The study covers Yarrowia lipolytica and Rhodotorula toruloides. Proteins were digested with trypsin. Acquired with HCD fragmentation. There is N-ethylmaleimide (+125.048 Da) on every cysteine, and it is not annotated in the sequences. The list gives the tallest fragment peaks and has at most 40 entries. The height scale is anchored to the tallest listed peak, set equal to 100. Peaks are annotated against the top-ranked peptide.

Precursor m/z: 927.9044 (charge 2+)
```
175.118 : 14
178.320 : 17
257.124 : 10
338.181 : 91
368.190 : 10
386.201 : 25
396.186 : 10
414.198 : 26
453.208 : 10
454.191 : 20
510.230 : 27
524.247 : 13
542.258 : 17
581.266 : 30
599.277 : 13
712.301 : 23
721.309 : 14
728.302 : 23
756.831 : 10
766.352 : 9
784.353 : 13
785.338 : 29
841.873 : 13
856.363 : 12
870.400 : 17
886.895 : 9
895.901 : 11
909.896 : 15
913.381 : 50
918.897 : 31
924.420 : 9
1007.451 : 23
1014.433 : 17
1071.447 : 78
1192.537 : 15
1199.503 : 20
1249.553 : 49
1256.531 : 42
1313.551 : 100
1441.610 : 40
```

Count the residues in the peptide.
The peptide has 19 residues.

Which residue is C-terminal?
Residue: arginine (R).

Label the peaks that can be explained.
m/z 1313.551: y13
m/z 338.181: y2
m/z 1071.447: y10
m/z 913.381: y8
m/z 1249.553: y13-CH4SO
m/z 1256.531: y12
m/z 1441.610: y14
m/z 918.897: prec-H2O 2+
m/z 581.266: y5
m/z 785.338: y16 2+
m/z 510.230: y4
m/z 414.198: b5
m/z 386.201: a5
m/z 712.301: y14-H2O 2+
m/z 1007.451: y10-CH4SO
m/z 728.302: y6
m/z 1199.503: y11
m/z 1014.433: y9
m/z 542.258: b6
m/z 1192.537: y12-CH4SO
m/z 721.309: y14 2+
m/z 175.118: y1
m/z 784.353: b9
m/z 524.247: b6-H2O
m/z 841.873: y17 2+
m/z 599.277: b7
m/z 856.363: y7
m/z 895.901: prec-CH4SO 2+
m/z 257.124: int(GAQ)
m/z 453.208: y3
m/z 756.831: y15 2+
m/z 396.186: b5-H2O
m/z 766.352: b9-H2O
m/z 924.420: b11-H2O

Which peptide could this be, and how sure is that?
N[Deamidated]GLGAQGGQGTGQM[Oxidation]AGDYR
ID confidence: confident

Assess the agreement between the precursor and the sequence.
Theoretical m/z 927.9054; mass error -1.1 ppm.

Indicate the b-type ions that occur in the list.
b5, b6, b7 and b9.

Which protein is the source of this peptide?
non-specific serine/threonine protein kinase (RHTO0S_07e09274g, A0A061B054, Rhodotorula toruloides), residues 470 to 488; the same sequence is also encoded elsewhere (other genes: 1).